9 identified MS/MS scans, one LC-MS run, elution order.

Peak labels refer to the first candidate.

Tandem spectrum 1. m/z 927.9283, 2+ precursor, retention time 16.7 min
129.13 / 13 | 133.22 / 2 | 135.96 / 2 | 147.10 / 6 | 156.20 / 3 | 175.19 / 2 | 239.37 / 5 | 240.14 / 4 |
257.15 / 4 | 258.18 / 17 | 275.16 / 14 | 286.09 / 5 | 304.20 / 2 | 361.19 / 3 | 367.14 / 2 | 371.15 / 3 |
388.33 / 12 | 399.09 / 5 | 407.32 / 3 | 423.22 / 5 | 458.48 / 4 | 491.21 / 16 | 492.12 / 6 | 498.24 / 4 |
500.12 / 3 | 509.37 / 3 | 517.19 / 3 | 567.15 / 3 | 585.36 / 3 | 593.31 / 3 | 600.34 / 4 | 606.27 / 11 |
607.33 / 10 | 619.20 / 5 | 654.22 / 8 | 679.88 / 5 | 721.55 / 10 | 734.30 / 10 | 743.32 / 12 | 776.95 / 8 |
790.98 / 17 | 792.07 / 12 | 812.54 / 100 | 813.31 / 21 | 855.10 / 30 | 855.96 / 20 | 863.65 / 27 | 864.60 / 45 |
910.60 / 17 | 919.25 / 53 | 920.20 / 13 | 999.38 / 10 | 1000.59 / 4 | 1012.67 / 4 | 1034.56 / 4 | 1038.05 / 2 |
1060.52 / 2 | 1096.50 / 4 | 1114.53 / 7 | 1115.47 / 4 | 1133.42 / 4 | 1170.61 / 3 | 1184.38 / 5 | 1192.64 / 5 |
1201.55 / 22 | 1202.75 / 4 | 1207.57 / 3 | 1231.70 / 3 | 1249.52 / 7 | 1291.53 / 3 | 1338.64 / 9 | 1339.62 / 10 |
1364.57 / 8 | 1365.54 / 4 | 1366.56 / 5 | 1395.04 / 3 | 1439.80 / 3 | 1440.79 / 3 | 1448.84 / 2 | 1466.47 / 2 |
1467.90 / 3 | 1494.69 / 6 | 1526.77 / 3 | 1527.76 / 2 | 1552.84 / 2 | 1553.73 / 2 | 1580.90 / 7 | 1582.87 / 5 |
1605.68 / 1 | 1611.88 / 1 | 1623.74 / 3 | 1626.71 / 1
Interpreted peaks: 129.13 is y1-H2O, 147.10 is y1, 257.15 is y2-H2O, 258.18 is y2-NH3, 275.16 is y2, 371.15 is y3-NH3, 388.33 is y3, 399.09 is b4-NH3, 491.21 is y4, 492.12 is y4 M+1, 500.12 is b5-NH3, 517.19 is b5, 606.27 is y5, 654.22 is b6, 734.30 is b13 2+, 743.32 is y6, 790.98 is b14 2+, 812.54 is y14 2+, 855.10 is b15 2+ or y15-H2O 2+, 919.25 is precursor-H2O 2+, 999.38 is b9, 1096.50 is y9-H2O, 1114.53 is y9, 1115.47 is y9 M+1, 1201.55 is y10, 1249.52 is b11, 1338.64 is y11, 1364.57 is b12, 1365.54 is b12 M+1, 1526.77 is y13, 1527.76 is y13 M+1, 1605.68 is y14-H2O, 1623.74 is y14
Possible peptides:
#1 KCPSTHSEELHDCIQK (prob. 90%)

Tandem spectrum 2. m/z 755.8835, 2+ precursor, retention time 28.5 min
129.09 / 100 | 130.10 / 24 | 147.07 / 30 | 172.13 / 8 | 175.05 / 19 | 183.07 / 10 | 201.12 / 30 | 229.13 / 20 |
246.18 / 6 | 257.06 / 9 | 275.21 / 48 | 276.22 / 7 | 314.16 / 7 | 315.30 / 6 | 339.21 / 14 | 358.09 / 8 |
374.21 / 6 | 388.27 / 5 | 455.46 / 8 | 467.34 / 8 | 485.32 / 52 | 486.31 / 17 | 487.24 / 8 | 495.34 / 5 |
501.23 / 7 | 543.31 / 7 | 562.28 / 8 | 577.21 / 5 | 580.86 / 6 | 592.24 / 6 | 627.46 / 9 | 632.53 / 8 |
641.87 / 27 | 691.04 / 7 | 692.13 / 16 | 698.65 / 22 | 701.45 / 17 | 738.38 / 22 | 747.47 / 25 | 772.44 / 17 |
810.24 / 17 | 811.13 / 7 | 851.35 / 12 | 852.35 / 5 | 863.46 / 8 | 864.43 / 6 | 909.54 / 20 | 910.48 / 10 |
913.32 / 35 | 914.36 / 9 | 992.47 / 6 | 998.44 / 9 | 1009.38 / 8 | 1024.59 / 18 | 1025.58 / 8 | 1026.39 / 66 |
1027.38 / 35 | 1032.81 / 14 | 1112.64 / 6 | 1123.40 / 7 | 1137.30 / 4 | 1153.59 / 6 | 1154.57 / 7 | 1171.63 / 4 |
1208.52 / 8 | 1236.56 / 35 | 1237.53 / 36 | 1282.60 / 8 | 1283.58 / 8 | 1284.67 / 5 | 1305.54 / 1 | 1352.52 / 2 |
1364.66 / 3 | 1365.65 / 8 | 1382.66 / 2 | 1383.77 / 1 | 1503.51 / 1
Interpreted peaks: 129.09 is y1-H2O, 147.07 is y1, 201.12 is a2, 229.13 is b2, 275.21 is y2, 358.09 is b3, 388.27 is y3, 455.46 is y8 2+, 467.34 is y4-H2O, 485.32 is y4, 486.31 is y4 M+1, 487.24 is b4, 562.28 is b10 2+, 577.21 is y10 2+, 641.87 is y11 2+, 698.65 is y12 2+, 701.45 is y6, 772.44 is y7, 810.24 is b7, 811.13 is b7 M+1, 909.54 is y8, 910.48 is y8 M+1, 913.32 is b8, 914.36 is b8 M+1, 998.44 is a9, 1009.38 is b9-NH3, 1024.59 is y9, 1025.58 is y9 M+1, 1026.39 is b9, 1027.38 is b9 M+1, 1123.40 is b10, 1153.59 is y10, 1208.52 is a11, 1236.56 is b11, 1282.60 is y11, 1283.58 is y11 M+1, 1364.66 is b12
Possible peptides:
#1 DLEEDHACIPIKK (prob. 90%)

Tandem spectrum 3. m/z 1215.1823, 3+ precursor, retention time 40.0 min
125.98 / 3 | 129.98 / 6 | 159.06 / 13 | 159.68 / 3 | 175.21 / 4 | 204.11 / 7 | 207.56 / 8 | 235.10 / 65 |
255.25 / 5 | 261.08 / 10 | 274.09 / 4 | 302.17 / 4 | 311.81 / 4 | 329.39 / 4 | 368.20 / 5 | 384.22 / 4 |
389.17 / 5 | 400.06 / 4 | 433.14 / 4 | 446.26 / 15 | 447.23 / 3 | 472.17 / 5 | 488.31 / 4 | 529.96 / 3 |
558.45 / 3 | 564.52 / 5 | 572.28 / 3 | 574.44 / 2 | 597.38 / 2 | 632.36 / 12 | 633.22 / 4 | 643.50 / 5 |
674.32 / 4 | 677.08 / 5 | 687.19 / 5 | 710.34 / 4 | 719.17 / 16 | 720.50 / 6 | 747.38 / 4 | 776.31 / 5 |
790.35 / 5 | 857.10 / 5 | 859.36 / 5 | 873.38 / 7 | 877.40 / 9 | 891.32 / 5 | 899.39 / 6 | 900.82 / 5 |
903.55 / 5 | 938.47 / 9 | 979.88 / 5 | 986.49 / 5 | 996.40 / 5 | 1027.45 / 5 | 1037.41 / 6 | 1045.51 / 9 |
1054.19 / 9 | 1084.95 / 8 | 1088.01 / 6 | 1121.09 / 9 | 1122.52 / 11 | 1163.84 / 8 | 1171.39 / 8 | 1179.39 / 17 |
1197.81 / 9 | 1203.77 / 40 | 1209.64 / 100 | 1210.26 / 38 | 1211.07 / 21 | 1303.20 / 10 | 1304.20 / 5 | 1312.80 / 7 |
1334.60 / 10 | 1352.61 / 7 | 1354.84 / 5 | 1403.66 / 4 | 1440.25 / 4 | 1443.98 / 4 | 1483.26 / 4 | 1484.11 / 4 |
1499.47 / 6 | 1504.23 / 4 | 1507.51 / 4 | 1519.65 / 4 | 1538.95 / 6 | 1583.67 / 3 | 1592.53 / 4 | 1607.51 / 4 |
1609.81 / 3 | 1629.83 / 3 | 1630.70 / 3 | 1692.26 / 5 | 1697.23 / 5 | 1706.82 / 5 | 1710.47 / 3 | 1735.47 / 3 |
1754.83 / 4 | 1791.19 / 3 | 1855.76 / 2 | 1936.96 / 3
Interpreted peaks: 159.06 is immonium W, 204.11 is y2, 235.10 is b2, 261.08 is y3, 389.17 is y4, 446.26 is y5, 447.23 is y5 M+1, 632.36 is y6, 633.22 is y6 M+1, 719.17 is y7, 790.35 is y8, 859.36 is y9-H2O, 877.40 is y9, 1171.39 is b22 2+, 1179.39 is b10-NH3, 1334.60 is b12-H2O, 1352.61 is b12, 1504.23 is y30 2+, 1692.26 is b32 2+
Possible peptides:
#1 HPSWEEEEDGGVWNTTGSQGSASSHNSASWGQGGK (prob. 90%)
Modifications: none; Bonds covered: 12 of 34

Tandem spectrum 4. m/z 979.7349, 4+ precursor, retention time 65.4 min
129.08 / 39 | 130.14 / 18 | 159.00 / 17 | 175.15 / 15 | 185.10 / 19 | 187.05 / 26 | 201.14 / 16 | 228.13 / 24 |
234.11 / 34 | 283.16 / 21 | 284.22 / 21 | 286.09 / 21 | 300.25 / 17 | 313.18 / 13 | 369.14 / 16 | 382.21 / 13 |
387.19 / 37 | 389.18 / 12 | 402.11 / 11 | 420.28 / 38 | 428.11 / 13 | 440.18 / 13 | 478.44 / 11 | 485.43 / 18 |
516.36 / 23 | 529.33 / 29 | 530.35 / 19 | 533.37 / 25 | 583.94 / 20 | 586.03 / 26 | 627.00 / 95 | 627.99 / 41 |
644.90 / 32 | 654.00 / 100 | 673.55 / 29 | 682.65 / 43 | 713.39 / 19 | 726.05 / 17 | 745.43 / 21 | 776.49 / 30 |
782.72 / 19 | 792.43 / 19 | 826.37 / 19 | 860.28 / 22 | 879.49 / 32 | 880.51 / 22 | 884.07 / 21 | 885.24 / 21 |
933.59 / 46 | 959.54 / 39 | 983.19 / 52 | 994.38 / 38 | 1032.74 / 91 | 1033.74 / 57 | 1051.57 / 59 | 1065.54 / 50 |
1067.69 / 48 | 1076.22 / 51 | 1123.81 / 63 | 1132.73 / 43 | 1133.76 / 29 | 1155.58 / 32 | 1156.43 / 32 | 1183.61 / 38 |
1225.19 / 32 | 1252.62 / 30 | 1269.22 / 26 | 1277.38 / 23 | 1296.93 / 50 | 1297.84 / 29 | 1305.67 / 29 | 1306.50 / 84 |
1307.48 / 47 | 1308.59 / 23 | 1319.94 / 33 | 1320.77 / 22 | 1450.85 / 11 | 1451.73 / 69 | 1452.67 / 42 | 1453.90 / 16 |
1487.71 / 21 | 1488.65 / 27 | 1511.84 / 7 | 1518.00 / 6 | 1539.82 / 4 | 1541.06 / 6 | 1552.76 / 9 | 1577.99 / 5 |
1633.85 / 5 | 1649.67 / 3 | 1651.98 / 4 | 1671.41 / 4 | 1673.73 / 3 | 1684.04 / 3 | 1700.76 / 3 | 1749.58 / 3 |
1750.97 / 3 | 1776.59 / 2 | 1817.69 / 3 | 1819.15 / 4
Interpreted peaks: 129.08 is a1 or y1-H2O, 234.11 is y2, 402.11 is y4-H2O, 420.28 is y4, 440.18 is y9 2+, 478.44 is b8 2+, 516.36 is y5-NH3, 533.37 is y5, 586.03 is b10 2+, 654.00 is y14 2+, 713.39 is b6, 726.05 is y16 2+, 776.49 is y17 2+, 792.43 is y8, 826.37 is b7, 879.49 is y9, 880.51 is y9 M+1, 933.59 is b16 2+, 983.19 is b17 2+, 994.38 is y10, 1032.74 is b18 2+, 1051.57 is y11, 1065.54 is b9-H2O, 1076.22 is b19 2+, 1132.73 is b20 2+, 1252.62 is y26 2+, 1277.38 is b23 2+, 1305.67 is b24 2+, 1306.50 is y14, 1307.48 is y14 M+1, 1450.85 is y16, 1651.98 is y33 2+, 1700.76 is a15
Possible peptides:
#1 RNNQTVLEQSIETTNHVVSITTSGPGTGDSDSGISVSK (prob. 99%)
Modifications: none; Bonds covered: 22 of 37

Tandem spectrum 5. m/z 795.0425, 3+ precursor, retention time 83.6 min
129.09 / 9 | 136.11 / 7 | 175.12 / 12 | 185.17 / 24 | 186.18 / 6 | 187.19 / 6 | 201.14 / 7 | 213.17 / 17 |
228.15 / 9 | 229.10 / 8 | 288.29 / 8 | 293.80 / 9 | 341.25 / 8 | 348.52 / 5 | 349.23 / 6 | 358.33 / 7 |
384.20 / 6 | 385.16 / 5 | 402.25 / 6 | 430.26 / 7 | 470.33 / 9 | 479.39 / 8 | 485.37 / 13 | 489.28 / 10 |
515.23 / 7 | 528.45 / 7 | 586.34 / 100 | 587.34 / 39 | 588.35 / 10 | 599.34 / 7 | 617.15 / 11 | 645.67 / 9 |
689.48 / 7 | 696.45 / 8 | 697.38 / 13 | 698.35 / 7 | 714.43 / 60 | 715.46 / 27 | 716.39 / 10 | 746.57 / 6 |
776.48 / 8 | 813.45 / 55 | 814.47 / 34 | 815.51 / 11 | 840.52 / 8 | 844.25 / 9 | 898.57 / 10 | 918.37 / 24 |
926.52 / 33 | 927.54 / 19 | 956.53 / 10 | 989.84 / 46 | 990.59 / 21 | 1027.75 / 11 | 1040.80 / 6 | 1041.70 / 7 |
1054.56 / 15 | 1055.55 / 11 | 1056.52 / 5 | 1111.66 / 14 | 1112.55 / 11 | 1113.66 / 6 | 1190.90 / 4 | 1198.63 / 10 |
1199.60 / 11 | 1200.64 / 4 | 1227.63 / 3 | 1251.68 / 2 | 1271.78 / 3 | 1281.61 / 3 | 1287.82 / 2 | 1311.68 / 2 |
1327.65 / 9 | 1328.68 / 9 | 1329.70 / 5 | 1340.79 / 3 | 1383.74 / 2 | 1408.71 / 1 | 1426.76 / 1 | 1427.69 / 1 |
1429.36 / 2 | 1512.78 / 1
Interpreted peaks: 175.12 is y1, 201.14 is b2, 288.29 is y2, 528.45 is y9 2+, 586.34 is a6, 587.34 is y5, 588.35 is y5 M+1, 716.39 is y6, 813.45 is y7, 814.47 is y7 M+1, 956.53 is b17 2+, 1027.75 is y18 2+, 1055.55 is y9, 1056.52 is y9 M+1, 1328.68 is b12, 1329.70 is b12 M+1, 1512.78 is y13
Possible peptides:
#1 CPENLGEQQLESLEPEDPSLR (prob. 90%)

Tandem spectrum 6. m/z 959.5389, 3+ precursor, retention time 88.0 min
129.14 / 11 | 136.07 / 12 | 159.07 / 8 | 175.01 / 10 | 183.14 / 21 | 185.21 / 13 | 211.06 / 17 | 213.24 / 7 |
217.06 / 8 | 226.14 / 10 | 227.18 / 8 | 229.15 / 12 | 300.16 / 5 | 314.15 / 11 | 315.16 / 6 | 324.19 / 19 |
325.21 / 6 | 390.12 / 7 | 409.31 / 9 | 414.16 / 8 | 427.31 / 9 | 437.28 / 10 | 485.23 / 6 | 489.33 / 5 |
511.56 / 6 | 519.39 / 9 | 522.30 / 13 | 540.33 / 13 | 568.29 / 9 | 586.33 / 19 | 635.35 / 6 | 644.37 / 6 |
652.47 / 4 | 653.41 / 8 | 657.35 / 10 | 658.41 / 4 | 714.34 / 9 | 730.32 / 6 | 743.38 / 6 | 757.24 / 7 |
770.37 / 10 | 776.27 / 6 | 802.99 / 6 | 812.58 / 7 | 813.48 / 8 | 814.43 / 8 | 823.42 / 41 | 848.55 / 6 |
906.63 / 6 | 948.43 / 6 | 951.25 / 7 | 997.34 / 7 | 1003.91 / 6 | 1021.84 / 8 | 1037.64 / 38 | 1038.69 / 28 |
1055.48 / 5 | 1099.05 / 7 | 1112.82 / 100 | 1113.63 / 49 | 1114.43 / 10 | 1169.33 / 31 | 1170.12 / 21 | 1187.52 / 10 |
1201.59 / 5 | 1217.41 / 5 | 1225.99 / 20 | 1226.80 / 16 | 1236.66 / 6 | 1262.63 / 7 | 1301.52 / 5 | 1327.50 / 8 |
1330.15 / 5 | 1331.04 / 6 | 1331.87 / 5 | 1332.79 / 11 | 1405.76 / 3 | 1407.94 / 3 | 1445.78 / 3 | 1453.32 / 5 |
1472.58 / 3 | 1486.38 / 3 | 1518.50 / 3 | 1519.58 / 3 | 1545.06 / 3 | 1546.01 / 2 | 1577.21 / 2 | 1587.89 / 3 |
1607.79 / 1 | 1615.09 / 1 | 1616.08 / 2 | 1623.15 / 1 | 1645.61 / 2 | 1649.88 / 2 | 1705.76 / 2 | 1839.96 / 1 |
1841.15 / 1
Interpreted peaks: 175.01 is y1, 217.06 is b2, 314.15 is b3, 409.31 is b4-H2O, 427.31 is b4, 519.39 is y11 2+, 522.30 is b5-H2O, 540.33 is b5, 635.35 is b6-H2O, 653.41 is b6, 657.35 is y7, 658.41 is y7 M+1, 770.37 is y8 or b15-H2O 2+, 1037.64 is y11, 1038.69 is y11 M+1, 1112.82 is y23 2+, 1169.33 is y24 2+, 1225.99 is y25 2+, 1262.63 is y13, 1331.04 is y27 2+, 1332.79 is b12, 1839.96 is b18, 1841.15 is b18 M+1
Possible peptides:
#1 SEPILLPSRLPEPAGGPQPGILGAVTGPR (prob. 85%)
Modifications: none; Bonds covered: 10 of 28

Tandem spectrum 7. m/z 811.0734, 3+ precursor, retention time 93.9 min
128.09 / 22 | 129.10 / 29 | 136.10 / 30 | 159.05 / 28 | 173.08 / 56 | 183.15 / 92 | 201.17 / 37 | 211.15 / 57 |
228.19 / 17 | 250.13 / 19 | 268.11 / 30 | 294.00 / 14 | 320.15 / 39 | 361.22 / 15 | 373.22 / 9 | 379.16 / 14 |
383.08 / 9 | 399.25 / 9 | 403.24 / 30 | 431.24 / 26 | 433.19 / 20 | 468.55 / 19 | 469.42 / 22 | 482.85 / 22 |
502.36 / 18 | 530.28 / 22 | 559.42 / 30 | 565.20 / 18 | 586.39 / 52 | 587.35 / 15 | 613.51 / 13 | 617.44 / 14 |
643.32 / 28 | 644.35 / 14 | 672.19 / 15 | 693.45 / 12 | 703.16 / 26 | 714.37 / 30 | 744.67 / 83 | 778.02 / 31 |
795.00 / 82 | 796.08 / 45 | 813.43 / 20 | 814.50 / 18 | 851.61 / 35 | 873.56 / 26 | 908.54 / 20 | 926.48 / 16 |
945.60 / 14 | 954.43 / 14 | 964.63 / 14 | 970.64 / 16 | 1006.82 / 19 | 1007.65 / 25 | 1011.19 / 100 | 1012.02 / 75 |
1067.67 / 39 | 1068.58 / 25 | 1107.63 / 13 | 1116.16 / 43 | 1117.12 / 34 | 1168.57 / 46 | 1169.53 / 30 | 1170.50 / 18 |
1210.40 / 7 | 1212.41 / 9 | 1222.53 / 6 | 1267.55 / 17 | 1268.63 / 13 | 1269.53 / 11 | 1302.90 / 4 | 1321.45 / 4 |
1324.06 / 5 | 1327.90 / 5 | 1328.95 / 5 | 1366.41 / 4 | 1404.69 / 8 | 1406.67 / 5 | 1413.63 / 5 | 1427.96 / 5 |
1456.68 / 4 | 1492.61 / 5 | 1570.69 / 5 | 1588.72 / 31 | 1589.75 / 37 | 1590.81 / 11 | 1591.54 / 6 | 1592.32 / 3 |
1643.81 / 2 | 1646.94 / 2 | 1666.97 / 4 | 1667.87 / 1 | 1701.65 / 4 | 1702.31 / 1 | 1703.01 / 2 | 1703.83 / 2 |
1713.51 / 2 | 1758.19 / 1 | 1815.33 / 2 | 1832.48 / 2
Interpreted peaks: 129.10 is y1-H2O, 136.10 is immonium Y, 159.05 is immonium W, 173.08 is a2, 183.15 is b2-H2O, 201.17 is b2, 250.13 is y2, 361.22 is y3-H2O, 379.16 is y3, 565.20 is y4, 613.51 is b6-H2O, 703.16 is y11 2+, 744.67 is y19 3+, 795.00 is y13 2+, 851.61 is y14 2+, 1011.19 is y17 2+, 1067.67 is y18 2+ or y8, 1116.16 is y19 2+, 1168.57 is y9, 1169.53 is y9 M+1, 1267.55 is y10, 1268.63 is y10 M+1, 1404.69 is y11, 1570.69 is y13-H2O, 1588.72 is y13, 1589.75 is y13 M+1, 1701.65 is y14
Possible peptides:
#1 VTPLGYVLPSHVTEEMLWECK (prob. 90%)

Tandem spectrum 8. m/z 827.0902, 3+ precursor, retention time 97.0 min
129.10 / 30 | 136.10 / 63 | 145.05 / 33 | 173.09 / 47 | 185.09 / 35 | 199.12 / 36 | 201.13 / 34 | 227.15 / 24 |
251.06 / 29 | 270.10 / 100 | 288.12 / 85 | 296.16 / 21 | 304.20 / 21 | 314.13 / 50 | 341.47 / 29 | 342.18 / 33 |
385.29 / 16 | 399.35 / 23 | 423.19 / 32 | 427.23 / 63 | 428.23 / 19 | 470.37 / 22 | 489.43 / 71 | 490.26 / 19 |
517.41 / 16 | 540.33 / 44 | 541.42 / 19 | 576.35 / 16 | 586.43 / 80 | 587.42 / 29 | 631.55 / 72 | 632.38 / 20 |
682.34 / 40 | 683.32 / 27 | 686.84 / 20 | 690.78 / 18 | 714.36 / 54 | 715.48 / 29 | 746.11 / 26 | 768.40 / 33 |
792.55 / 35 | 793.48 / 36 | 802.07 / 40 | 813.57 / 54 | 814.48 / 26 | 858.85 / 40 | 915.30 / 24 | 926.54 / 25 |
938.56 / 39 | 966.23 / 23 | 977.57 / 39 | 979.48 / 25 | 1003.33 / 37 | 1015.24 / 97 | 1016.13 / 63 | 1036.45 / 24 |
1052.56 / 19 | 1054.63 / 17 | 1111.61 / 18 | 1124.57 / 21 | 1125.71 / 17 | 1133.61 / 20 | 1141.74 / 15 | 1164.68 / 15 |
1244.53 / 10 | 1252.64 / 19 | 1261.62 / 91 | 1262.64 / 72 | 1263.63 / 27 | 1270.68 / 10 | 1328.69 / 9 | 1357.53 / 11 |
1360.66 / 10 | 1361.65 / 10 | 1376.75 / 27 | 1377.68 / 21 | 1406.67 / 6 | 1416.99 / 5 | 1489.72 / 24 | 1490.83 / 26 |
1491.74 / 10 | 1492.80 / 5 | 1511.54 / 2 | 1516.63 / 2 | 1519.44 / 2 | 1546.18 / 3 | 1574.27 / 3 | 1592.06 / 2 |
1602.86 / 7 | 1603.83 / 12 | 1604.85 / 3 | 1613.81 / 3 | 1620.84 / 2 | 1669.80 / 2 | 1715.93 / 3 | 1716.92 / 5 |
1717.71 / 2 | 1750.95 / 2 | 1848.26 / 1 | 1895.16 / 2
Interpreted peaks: 129.10 is y1-H2O, 136.10 is immonium Y, 145.05 is a2, 173.09 is b2, 270.10 is b3-H2O, 288.12 is b3, 399.35 is y3-NH3, 517.41 is y4, 631.55 is y10 2+, 793.48 is y6, 802.07 is y13 2+, 858.85 is y14 2+, 915.30 is y15 2+, 1015.24 is y17 2+, 1036.45 is y8, 1164.68 is y9, 1261.62 is y10, 1262.64 is y10 M+1, 1376.75 is y11, 1377.68 is y11 M+1, 1489.72 is y12, 1490.83 is y12 M+1, 1602.86 is y13, 1669.80 is b15-NH3, 1715.93 is y14
Possible peptides:
#1 ATDYPCLLILDPQNEFETLRK (prob. 90%)

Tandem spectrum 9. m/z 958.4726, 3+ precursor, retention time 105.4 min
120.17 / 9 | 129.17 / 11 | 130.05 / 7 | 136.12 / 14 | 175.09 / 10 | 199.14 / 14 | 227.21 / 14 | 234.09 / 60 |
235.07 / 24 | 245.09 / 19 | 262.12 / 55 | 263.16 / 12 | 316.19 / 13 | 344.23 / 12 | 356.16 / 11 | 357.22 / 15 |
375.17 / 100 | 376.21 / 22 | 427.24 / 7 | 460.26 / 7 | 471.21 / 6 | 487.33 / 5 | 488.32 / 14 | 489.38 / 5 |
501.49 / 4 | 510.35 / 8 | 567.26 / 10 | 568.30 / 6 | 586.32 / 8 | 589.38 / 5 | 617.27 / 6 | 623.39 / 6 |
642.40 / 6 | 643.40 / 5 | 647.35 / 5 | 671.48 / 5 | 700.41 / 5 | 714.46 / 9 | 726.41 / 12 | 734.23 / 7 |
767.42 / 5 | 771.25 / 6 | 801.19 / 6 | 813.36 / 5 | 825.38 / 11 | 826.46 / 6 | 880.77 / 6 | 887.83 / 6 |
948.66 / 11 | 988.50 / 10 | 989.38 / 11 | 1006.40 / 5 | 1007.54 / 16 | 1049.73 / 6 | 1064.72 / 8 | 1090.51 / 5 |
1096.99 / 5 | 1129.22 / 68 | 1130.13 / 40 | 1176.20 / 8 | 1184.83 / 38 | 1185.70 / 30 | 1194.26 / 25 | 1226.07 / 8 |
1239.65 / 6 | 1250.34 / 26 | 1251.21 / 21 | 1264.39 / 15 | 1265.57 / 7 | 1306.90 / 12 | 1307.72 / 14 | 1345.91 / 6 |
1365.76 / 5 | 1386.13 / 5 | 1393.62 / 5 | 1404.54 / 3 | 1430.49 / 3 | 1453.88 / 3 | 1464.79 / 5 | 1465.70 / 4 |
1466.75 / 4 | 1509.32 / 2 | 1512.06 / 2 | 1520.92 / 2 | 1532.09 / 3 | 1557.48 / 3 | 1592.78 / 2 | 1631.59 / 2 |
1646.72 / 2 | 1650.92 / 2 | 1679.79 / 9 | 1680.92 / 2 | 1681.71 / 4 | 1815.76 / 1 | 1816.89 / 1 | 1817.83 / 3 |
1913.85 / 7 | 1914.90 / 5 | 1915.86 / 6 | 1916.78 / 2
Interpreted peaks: 120.17 is immonium F, 136.12 is immonium Y, 175.09 is y1, 234.09 is a2, 245.09 is b2-NH3, 262.12 is b2, 357.22 is b3-H2O, 375.17 is b3, 376.21 is b3 M+1, 460.26 is a4, 471.21 is b4-NH3, 488.32 is b4, 489.38 is b4 M+1, 510.35 is y4, 617.27 is b5, 623.39 is y5, 714.46 is b6, 726.41 is y6, 825.38 is y7, 826.46 is y7 M+1, 948.66 is y16-H2O 2+, 988.50 is y8, 1129.22 is y19 2+, 1184.83 is y20-H2O 2+, 1250.34 is y21 2+, 1264.39 is b21 2+ or y10, 1306.90 is y22 2+, 1393.62 is y11, 1464.79 is y12, 1465.70 is y12 M+1, 1592.78 is y13, 1679.79 is y14, 1680.92 is y14 M+1, 1913.85 is y16, 1914.90 is y16 M+1
Possible peptides:
#1 NFLIEPFVPHSQAEEFYVCIYATR (prob. 90%)

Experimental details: Organism of origin: Homo sapiens. The study asks whether the two splice isoforms of CDC42, the ubiquitous (CDC42u) and the brain isoform (CDC42b), bind different partners. GFP-tagged constitutively active forms of each isoform, and a GFP-only control, were expressed in HEK cells and pulled down with GFP-Trap beads. Co-precipitated proteins were identified by LC-MS/MS with 4 replicates per condition. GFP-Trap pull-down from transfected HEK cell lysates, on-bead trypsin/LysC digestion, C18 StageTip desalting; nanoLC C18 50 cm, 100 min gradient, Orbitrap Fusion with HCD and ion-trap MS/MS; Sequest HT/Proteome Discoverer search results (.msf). Cleavage enzyme: trypsin. Setup: Orbitrap Fusion, HCD. Fragment masses are of low resolution, good to about 0.5 m/z.